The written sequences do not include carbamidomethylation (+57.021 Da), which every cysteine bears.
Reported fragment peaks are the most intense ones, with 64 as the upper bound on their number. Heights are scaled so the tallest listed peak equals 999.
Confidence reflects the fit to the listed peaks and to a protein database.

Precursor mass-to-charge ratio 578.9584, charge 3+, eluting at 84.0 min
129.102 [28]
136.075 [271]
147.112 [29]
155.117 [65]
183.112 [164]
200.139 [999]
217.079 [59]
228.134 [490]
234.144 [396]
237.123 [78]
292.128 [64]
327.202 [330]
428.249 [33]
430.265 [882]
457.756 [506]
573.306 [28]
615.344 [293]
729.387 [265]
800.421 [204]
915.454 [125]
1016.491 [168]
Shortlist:
  NLVTYQTDANGQPVSK: 0.99
PTMs: none
Calculated mass: 1733.8584 Da
Cleavages seen: 11 of 15
Organism: Pseudomonas putida
Marked peaks: y1+ 147.112; y2+ 234.144; y4+ 430.265; y6+ 615.344; y7+ 729.387; y8+ 800.421; y9+ 915.454; y10+ 1016.491; b2+ 228.134; b3+ 327.202; b4+ 428.249; y1-H2O+ 129.102; b5-H2O+ 573.306; a2+ 200.139; int. TD 217.079; int. YQ 292.128; Imm-Y 136.075

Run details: Sample from Pseudomonas putida KT2440. Proteolysis was carried out with trypsin. Which instrument? LTQ Orbitrap XL.